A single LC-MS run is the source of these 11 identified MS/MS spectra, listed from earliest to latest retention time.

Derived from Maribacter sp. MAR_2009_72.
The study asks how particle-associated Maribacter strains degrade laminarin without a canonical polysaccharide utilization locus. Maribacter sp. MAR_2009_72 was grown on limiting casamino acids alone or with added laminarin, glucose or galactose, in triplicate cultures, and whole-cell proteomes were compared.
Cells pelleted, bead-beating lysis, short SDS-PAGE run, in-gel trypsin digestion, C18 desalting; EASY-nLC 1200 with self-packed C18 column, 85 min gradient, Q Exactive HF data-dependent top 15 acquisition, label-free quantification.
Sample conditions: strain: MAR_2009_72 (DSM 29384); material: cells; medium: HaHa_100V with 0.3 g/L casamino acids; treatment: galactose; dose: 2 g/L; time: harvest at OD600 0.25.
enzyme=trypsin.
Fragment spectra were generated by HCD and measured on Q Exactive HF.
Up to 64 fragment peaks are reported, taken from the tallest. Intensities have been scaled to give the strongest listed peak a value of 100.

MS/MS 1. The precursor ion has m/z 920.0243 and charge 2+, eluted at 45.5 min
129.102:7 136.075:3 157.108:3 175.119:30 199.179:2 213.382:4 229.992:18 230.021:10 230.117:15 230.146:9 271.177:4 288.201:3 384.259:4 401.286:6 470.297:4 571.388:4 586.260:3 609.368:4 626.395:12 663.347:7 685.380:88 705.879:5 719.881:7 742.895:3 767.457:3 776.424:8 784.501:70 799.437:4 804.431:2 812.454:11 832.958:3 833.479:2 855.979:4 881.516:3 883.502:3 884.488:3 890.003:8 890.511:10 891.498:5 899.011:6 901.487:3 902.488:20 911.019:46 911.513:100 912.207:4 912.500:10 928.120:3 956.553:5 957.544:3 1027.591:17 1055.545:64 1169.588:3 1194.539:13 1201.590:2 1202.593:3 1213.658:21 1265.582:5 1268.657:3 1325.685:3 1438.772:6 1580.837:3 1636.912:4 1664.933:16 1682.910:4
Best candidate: KILDRGEAGDNVGILLR [99%]
Peak assignments:
| m/z | ion |
|---|---|
| 157.11 | y1-H2O |
| 175.12 | y1 |
| 271.18 | y2-NH3 |
| 288.20 | y2 |
| 384.26 | y3-NH3 |
| 401.29 | y3 |
| 470.30 | b4 |
| 571.39 | y5 |
| 609.37 | b5-NH3 |
| 626.40 | b5 |
| 663.35 | b13 2+ |
| 685.38 | y13 2+ |
| 719.88 | b14 2+ |
| 742.90 | y14 2+ |
| 776.42 | b15 2+ |
| 784.50 | y7 |
| 799.44 | y15 2+ |
| 812.45 | b7 |
| 832.96 | b16 2+ |
| 855.98 | y16 2+ |
| 881.52 | y8-H2O |
| 883.50 | b8 |
| 911.02 | p-H2O 2+ |
| 911.51 | p-NH3 2+ |
| 956.55 | y9 |
| 1027.59 | y10 |
| 1055.55 | b10 |
| 1169.59 | b11 |
| 1213.66 | y12 |
| 1268.66 | b12 |
| 1325.69 | b13 |
| 1438.77 | b14 |
| 1580.84 | y15-NH3 |
| 1664.93 | b16 |

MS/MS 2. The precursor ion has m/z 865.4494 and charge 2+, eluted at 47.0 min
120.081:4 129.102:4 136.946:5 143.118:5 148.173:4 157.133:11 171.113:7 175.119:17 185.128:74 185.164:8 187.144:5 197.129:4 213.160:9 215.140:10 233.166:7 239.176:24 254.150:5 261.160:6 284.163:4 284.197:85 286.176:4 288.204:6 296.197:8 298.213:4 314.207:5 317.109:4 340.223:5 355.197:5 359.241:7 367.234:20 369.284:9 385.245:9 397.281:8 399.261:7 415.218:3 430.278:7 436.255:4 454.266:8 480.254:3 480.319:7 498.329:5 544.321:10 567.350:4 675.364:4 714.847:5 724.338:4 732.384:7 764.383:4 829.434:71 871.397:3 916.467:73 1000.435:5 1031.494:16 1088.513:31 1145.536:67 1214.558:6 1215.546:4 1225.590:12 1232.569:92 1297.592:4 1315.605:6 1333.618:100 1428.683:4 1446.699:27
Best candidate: IAVLTSGGDSPGMNAAIR [99%]
Peak assignments:
| m/z | ion |
|---|---|
| 143.12 | internal AV-CO |
| 157.13 | a2 |
| 171.11 | internal AV |
| 175.12 | y1 |
| 185.13 | b2 |
| 185.16 | internal VL-CO |
| 187.14 | internal LT-CO |
| 197.13 | internal LT-H2O |
| 213.16 | internal VL |
| 215.14 | internal LT |
| 284.20 | b3 |
| 288.20 | y2 |
| 296.20 | internal VLT-H2O |
| 314.21 | internal VLT |
| 317.11 | internal SGGD |
| 359.24 | y3 |
| 369.28 | a4 |
| 385.25 | internal AVLT |
| 397.28 | b4 |
| 430.28 | y4 |
| 480.32 | b5-H2O |
| 498.33 | b5 |
| 544.32 | y5 |
| 567.35 | b6-H2O |
| 675.36 | y6 |
| 714.85 | y15-H2O 2+ |
| 732.38 | y7 |
| 764.38 | y16-H2O 2+ |
| 829.43 | y8 |
| 916.47 | y9 |
| 1031.49 | y10 |
| 1088.51 | y11 |
| 1145.54 | y12 |
| 1214.56 | y13-H2O |
| 1215.55 | y13-NH3 |
| 1232.57 | y13 |
| 1315.61 | y14-H2O |
| 1333.62 | y14 |
| 1428.68 | y15-H2O |
| 1446.70 | y15 |

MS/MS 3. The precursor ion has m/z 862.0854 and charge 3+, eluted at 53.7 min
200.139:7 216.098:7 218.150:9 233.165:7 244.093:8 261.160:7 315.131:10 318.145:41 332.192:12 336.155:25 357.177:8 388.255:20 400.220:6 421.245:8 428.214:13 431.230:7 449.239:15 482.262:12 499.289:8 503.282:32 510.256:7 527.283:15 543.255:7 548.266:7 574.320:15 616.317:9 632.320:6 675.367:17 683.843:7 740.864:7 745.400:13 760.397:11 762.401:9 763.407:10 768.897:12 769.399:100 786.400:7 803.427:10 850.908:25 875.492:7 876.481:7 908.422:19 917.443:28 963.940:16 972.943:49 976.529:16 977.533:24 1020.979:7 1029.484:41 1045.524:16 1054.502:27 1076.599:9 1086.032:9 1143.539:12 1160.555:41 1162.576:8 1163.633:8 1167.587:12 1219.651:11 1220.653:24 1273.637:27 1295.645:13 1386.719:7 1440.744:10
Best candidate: VAENLIEDGYNAGALHGDLSQNQR [99%]
Peak assignments:
| m/z | ion |
|---|---|
| 315.13 | internal AEN |
| 357.18 | internal ENL |
| 428.21 | internal AENL |
| 499.29 | a5 |
| 510.26 | b5-NH3 |
| 527.28 | b5 |
| 683.84 | y13 2+ |
| 740.86 | y14 2+ |
| 745.40 | y6 |
| 850.91 | y16 2+ |
| 908.42 | y17 2+ |
| 917.44 | y8 |
| 963.94 | y18-H2O 2+ |
| 972.94 | y18 2+ |
| 1020.98 | y19-NH3 2+ |
| 1029.48 | y19 2+ |
| 1054.50 | y9 |
| 1086.03 | y20 2+ |
| 1167.59 | y10 |
| 1295.65 | y12 |
Apparently also in the isolation window: LAPGYGSVTLTLTDGQK (2+), giving y3 332.19, y5 548.27, y7 762.40, y9 976.53, y12 1219.65

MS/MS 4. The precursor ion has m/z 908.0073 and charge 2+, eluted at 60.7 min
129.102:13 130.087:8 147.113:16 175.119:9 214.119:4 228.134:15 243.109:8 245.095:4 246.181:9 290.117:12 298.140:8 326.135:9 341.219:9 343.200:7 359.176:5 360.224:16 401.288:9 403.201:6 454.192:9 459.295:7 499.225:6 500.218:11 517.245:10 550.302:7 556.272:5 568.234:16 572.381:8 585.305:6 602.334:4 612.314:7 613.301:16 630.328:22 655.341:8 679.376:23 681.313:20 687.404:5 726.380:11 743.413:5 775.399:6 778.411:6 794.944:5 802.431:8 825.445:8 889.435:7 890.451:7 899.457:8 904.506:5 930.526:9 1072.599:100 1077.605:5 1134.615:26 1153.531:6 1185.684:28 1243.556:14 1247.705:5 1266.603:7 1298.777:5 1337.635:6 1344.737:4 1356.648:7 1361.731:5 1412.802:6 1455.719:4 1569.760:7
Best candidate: SAMLNIIPASTGAAVAVTK [90%]
Peak assignments:
| m/z | ion |
|---|---|
| 129.10 | y1-H2O |
| 130.09 | y1-NH3 |
| 147.11 | y1 |
| 228.13 | internal LN |
| 290.12 | b3 |
| 341.22 | internal LNI |
| 359.18 | internal MLN |
| 403.20 | b4 |
| 500.22 | b5-NH3 |
| 517.25 | b5 |
| 602.33 | a6 |
| 612.31 | b6-H2O |
| 613.30 | b6-NH3 |
| 630.33 | b6 |
| 726.38 | b7-NH3 |
| 743.41 | b7 |
| 904.51 | y10 |
| 1072.60 | y12 |
| 1185.68 | y13 |
| 1298.78 | y14 |
| 1412.80 | y15 |

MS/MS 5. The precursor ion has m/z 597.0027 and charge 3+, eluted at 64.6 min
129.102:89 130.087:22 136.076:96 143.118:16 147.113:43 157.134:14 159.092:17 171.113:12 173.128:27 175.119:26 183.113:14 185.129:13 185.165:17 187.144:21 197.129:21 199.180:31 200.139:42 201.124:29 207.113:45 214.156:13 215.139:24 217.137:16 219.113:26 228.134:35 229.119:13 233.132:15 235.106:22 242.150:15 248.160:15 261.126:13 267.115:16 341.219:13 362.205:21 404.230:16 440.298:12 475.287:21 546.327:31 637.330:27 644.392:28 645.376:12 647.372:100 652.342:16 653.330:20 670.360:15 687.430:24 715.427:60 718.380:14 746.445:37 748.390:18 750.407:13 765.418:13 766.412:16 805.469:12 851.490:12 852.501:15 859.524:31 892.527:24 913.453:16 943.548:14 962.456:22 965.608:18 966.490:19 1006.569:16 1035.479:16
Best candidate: QLLNNSLM[Oxidation]LVTALNTK [99%]
Peak assignments:
| m/z | ion |
|---|---|
| 129.10 | y1-H2O |
| 130.09 | y1-NH3 |
| 147.11 | y1 |
| 214.16 | a2 |
| 242.15 | b2 |
| 248.16 | y2 |
| 341.22 | internal LLN |
| 362.21 | y3 |
| 475.29 | y4 |
| 546.33 | y5 |
| 647.37 | y6 |
| 652.34 | b6-H2O |
| 653.33 | b6-NH3 |
| 670.36 | b6 |
| 746.45 | y7 |
| 765.42 | b7-H2O |
| 766.41 | b7-NH3 |
| 859.52 | y8 |
| 913.45 | b8-NH3 |
| 1006.57 | y9 |

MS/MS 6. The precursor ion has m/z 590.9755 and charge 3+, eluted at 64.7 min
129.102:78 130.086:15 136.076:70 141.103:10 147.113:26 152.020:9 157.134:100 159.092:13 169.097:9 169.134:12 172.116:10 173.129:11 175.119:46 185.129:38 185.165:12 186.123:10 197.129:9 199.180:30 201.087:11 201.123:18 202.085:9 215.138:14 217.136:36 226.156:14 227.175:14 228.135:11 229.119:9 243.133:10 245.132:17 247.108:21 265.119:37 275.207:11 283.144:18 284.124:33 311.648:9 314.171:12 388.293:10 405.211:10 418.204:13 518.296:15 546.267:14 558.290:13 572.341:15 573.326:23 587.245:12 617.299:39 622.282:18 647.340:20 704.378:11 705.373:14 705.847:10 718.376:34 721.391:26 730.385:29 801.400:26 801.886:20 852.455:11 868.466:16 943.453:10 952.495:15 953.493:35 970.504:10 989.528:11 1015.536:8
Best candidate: FYSVNGIGTIAEITER with an M+1 precursor [90%]
Peak assignments:
| m/z | ion |
|---|---|
| 136.08 | immonium Y |
| 175.12 | y1 |
| 228.14 | internal GIG |
| 283.14 | a2 |
| 405.21 | y3 |
| 518.30 | y4 |
| 647.34 | y5 |
| 718.38 | y6 |
| 721.39 | y14-H2O 2+ |
| 730.39 | y14 2+ |
| 989.53 | y9 |
Apparently also in the isolation window: AIEYPADPKDMDFFMSDLKK (4+), giving y1 147.11, b2 185.13, y2 275.21, b3 314.17, y3 388.29, y7 868.47, y8 1015.54

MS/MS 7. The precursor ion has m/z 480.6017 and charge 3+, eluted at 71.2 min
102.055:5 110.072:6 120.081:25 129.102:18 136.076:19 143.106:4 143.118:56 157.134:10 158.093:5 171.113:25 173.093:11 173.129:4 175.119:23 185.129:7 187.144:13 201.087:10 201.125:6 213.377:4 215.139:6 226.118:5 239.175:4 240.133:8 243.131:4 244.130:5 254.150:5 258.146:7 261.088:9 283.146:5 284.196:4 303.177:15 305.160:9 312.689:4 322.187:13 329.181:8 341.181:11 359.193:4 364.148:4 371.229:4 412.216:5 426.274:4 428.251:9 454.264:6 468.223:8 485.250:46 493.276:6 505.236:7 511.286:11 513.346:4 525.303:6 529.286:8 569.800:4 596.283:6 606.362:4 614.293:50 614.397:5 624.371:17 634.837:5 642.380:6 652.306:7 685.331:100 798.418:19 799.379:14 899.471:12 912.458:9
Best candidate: VALSGLTIAEYFR [99%]
Peak assignments:
| m/z | ion |
|---|---|
| 102.06 | immonium E |
| 120.08 | immonium F |
| 136.08 | immonium Y |
| 143.12 | a2 |
| 157.13 | internal AL-CO |
| 158.09 | y1-NH3 |
| 171.11 | b2 |
| 173.09 | internal AE-CO |
| 173.13 | internal LS-CO |
| 175.12 | y1 |
| 185.13 | internal AL |
| 187.14 | internal LT-CO |
| 201.09 | internal AE |
| 201.13 | internal LS |
| 215.14 | internal LT |
| 240.13 | internal LSG-H2O |
| 243.13 | y3 2+ |
| 258.15 | internal LSG |
| 284.20 | b3 |
| 305.16 | y2-NH3 |
| 322.19 | y2 |
| 329.18 | internal ALSG |
| 359.19 | internal SGLT |
| 364.15 | internal AEY |
| 371.23 | b4 |
| 428.25 | b5 |
| 468.22 | y3-NH3 |
| 485.25 | y3 |
| 569.80 | y10-H2O 2+ |
| 596.28 | y4-H2O |
| 614.29 | y4 |
| 624.37 | b7-H2O |
| 642.38 | b7 |
| 685.33 | y5 |
| 798.42 | y6 |
| 899.47 | y7 |

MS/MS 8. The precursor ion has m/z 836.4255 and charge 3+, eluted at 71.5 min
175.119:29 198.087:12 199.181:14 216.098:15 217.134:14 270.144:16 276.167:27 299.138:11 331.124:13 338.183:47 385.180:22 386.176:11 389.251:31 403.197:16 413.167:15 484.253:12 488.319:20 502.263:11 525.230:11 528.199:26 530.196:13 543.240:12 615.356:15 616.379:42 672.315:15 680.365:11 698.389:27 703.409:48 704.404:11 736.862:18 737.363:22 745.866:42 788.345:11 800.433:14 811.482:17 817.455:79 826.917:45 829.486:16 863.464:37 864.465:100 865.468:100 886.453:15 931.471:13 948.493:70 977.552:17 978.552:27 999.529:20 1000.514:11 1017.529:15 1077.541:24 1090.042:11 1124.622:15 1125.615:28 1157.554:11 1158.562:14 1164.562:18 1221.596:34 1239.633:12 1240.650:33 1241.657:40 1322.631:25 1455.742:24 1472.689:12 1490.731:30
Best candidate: GMPFGTVLTLPATGSEMNSGAVITR [99%]
Peak assignments:
| m/z | ion |
|---|---|
| 175.12 | y1 |
| 198.09 | internal SGA-H2O |
| 216.10 | internal SGA |
| 270.14 | internal PAT |
| 276.17 | y2 |
| 389.25 | y3 |
| 403.20 | internal PFGT |
| 488.32 | y4 |
| 502.26 | internal PFGTV |
| 543.24 | internal PATGSE |
| 616.38 | y6 |
| 672.32 | b7-H2O |
| 703.41 | y7 |
| 736.86 | y15-H2O 2+ |
| 737.36 | y15-H2O 2+ M+1 |
| 745.87 | y15 2+ |
| 800.43 | y8-NH3 |
| 817.46 | y8 |
| 886.45 | b9-H2O |
| 931.47 | y9-NH3 |
| 948.49 | y9 |
| 999.53 | b10-H2O |
| 1077.54 | y10 |
| 1164.56 | y11 |
| 1221.60 | y12 |
| 1322.63 | y13 |
| 1490.73 | y15 |

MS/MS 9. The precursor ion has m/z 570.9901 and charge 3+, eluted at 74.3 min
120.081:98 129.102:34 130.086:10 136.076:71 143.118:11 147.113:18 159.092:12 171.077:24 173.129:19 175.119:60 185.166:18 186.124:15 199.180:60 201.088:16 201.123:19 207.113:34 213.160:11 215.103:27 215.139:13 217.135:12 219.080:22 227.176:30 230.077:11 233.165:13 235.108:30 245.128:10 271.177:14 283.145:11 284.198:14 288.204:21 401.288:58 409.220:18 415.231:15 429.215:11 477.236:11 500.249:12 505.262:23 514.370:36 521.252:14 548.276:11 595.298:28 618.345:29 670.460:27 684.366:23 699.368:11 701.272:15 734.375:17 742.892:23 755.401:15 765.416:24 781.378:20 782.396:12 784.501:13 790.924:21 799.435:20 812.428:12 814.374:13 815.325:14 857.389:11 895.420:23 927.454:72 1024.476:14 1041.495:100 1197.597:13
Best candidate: ILDRGEAGDNVGILLR [99%]
Peak assignments:
| m/z | ion |
|---|---|
| 175.12 | y1 |
| 199.18 | a2 |
| 201.09 | internal EA |
| 227.18 | b2 |
| 230.08 | internal DN |
| 271.18 | y2-NH3 |
| 284.20 | internal GIL |
| 288.20 | y2 |
| 401.29 | y3 |
| 514.37 | y4 |
| 521.25 | b10 2+ |
| 670.46 | y6 |
| 684.37 | b6 |
| 734.38 | y14-NH3 2+ |
| 742.89 | y14 2+ |
| 755.40 | b7 |
| 784.50 | y7 |
| 790.92 | y15-NH3 2+ |
| 799.44 | y15 2+ |
| 812.43 | b8 |
| 927.45 | b9 |
| 1024.48 | b10-NH3 |
| 1041.50 | b10 |
| 1197.60 | b12 |
Apparently also in the isolation window: DMNWWSFR (2+), giving y3 409.22, y4 595.30, y5 781.38, y6 895.42

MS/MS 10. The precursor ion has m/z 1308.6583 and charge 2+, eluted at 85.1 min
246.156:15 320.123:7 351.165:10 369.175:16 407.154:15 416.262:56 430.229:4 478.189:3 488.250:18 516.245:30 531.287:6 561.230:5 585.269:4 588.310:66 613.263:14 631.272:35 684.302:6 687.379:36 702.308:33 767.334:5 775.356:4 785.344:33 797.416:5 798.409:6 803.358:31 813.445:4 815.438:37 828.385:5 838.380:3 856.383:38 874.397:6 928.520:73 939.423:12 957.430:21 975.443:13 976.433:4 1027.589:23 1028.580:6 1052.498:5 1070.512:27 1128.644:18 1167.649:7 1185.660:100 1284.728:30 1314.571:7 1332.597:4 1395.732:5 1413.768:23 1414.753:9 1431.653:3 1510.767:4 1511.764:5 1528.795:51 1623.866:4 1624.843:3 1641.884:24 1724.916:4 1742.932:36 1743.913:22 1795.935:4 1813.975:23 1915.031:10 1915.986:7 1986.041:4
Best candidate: [Gln->pyro-Glu]-QLSGFDATATLDEVGTVLQVGDGIAR [99%]
Peak assignments:
| m/z | ion |
|---|---|
| 246.16 | y2 |
| 320.12 | internal GFD |
| 351.17 | b4-H2O |
| 369.18 | b4 |
| 407.15 | internal SGFD |
| 416.26 | y4 |
| 488.25 | a5 |
| 516.25 | b5 |
| 531.29 | y5 |
| 588.31 | y6 |
| 613.26 | b6-H2O |
| 631.27 | b6 |
| 684.30 | b7-H2O |
| 687.38 | y7 |
| 702.31 | b7 |
| 785.34 | b8-H2O |
| 798.41 | y8-NH3 |
| 803.36 | b8 |
| 815.44 | y8 |
| 856.38 | b9-H2O |
| 874.40 | b9 |
| 928.52 | y9 |
| 957.43 | b10-H2O |
| 975.44 | b10 |
| 1027.59 | y10 |
| 1070.51 | b11-H2O |
| 1128.64 | y11 |
| 1167.65 | y12-H2O |
| 1185.66 | y12 |
| 1284.73 | y13 |
| 1332.60 | b13 |
| 1413.77 | y14 |
| 1431.65 | b14 |
| 1511.76 | y15-NH3 |
| 1528.80 | y15 |
| 1623.87 | y16-H2O |
| 1624.84 | y16-NH3 |
| 1641.88 | y16 |
| 1724.92 | y17-H2O |
| 1742.93 | y17 |
| 1813.98 | y18 |
| 1986.04 | y20 |

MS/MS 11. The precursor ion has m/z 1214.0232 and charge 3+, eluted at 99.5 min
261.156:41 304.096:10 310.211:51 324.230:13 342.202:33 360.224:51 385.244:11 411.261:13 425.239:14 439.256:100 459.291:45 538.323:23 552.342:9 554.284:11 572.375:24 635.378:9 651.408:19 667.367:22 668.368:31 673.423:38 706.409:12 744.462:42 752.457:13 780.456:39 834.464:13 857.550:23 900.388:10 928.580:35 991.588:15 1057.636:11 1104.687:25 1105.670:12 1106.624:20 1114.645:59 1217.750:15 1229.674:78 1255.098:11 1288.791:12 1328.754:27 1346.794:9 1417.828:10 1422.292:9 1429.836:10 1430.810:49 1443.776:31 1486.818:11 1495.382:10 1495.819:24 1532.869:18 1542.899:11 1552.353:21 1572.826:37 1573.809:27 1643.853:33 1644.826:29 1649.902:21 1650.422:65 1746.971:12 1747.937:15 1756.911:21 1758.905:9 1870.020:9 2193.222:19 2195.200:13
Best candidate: DLLPVLEPVAQSGKPLLIIAEDVDGEALATLVVNK [99%]
Peak assignments:
| m/z | ion |
|---|---|
| 261.16 | y2 |
| 310.21 | internal LPV |
| 324.23 | internal LLP |
| 342.20 | b3 |
| 360.22 | y3 |
| 385.24 | internal ATLV |
| 411.26 | a4 |
| 439.26 | b4 |
| 459.29 | y4 |
| 538.32 | b5 |
| 572.38 | y5 |
| 635.38 | internal PVLEPV |
| 651.41 | b6 |
| 673.42 | y6 |
| 744.46 | y7 |
| 752.46 | a7 |
| 780.46 | b7 |
| 857.55 | y8 |
| 928.58 | y9 |
| 1057.64 | y10 |
| 1114.65 | y11 |
| 1229.67 | y12 |
| 1328.75 | y13 |
| 1422.29 | y28-NH3 2+ |
| 1430.81 | y28 2+ |
| 1443.78 | y14 |
| 1486.82 | y29-NH3 2+ |
| 1572.83 | y15 |
| 1643.85 | y16 |
| 1756.91 | y17 |
| 1870.02 | y18 |
| 2193.22 | y21 |